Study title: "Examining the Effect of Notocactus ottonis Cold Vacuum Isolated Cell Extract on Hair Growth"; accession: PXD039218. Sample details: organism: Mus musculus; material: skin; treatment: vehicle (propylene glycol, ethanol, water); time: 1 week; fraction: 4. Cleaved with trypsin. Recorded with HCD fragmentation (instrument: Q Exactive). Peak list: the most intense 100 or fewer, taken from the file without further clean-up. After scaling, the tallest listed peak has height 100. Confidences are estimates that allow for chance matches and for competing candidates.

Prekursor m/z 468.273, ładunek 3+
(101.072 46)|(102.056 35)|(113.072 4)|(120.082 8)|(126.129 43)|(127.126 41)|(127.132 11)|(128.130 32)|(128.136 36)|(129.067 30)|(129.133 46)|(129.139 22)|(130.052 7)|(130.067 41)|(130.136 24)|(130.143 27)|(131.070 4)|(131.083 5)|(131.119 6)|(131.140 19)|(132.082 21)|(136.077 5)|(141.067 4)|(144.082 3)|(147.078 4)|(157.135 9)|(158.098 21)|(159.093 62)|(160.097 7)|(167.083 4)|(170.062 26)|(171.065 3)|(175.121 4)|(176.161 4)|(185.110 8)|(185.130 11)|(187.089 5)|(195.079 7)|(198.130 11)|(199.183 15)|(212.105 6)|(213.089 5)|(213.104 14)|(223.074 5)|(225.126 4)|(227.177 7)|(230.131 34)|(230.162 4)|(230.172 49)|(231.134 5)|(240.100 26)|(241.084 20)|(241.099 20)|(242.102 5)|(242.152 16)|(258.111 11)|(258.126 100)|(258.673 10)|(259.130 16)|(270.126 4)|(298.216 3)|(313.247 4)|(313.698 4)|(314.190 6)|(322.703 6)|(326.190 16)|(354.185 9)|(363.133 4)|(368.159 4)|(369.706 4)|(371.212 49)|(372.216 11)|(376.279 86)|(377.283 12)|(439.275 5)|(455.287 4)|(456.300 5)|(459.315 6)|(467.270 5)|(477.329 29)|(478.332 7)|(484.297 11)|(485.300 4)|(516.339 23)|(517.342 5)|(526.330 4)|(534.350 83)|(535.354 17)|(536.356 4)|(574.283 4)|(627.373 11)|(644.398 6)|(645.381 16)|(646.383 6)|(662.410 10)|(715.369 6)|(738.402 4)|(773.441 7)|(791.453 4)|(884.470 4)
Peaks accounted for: [(376.28, "y1 +K(+229.16)"), (477.33, "y2 +T"), (534.35, "y3 +G"), (662.41, "y4 +Q"), (791.45, "y5 +E"), (258.13, "b2 +WA"), (371.21, "b3 +L"), (484.30, "b4 +L"), (459.32, "y2-H2O"), (230.16, "y2-H2O 2+"), (516.34, "y3-H2O"), (258.67, "y3-H2O 2+"), (644.40, "y4-H2O"), (645.38, "y4-NH3"), (322.70, "y4-H2O 2+"), (773.44, "y5-H2O"), (230.13, "a2"), (456.30, "a4"), (157.14, "internal AL-CO"), (185.13, "internal AL"), (199.18, "internal LL-CO"), (227.18, "internal LL"), (240.10, "internal QE-H2O"), (242.15, "internal LQ"), (258.11, "internal QE"), (298.22, "internal ALL"), (101.07, "Q immonium"), (102.06, "E immonium"), (159.09, "W immonium"), (230.17, "intact tag"), (126.13, "reporter ion"), (127.13, "reporter ion"), (127.13, "reporter ion"), (128.13, "reporter ion"), (128.14, "reporter ion"), (129.13, "reporter ion"), (129.14, "reporter ion"), (130.14, "reporter ion"), (130.14, "reporter ion"), (131.14, "reporter ion"), (160.10, "W immonium iso1"), (231.13, "a2 iso1"), (259.13, "b2 iso1"), (372.22, "b3 iso1"), (377.28, "y1 iso1"), (478.33, "y2 iso1"), (485.30, "b4 iso1"), (517.34, "y3-H2O iso1"), (535.35, "y3 iso1"), (536.36, "y3 iso2"), (646.38, "y4-NH3 iso1")]
Sequences that fit:
1) WALLQEQGTK(+229.16) [almost certain]
Formula: C61[13C]4H104N15[15N]O18; Matched intensity: 74%; Measured neutral mass: 1401.797 Da